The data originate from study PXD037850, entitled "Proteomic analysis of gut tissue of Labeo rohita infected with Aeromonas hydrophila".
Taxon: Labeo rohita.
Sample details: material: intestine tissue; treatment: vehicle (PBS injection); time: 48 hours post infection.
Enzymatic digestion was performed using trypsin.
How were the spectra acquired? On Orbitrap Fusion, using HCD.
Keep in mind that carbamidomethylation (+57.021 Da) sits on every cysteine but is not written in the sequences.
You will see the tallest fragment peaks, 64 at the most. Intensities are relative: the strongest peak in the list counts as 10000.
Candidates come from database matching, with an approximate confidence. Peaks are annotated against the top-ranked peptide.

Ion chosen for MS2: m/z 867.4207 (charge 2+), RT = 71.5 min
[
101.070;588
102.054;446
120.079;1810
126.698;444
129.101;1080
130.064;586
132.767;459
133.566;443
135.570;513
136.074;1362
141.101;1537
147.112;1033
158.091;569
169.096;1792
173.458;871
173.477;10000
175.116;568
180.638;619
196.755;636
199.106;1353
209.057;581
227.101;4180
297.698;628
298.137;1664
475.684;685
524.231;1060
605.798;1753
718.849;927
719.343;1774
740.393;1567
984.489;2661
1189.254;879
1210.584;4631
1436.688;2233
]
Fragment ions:
imm. E: 102.05
imm. F: 120.08
y1-18: 129.10
imm. Y: 136.07
a2: 141.10
y1: 147.11
b2: 169.10
int. PE-28: 199.11
int. PE: 227.10
b3: 298.14
b5: 524.23
y10^2: 605.80
y12^2: 718.85
y8: 984.49
y10: 1210.58
y12: 1436.69
Best hit: APEPEPEPFDITTYK
P(correct): 90%
Modified residues: none
Formula: C80H116N16O27
Measured neutral mass: 1732.827 Da
Residues whose order the peaks leave open: A1-P2, P4-E5, P6-E7, P8-Y14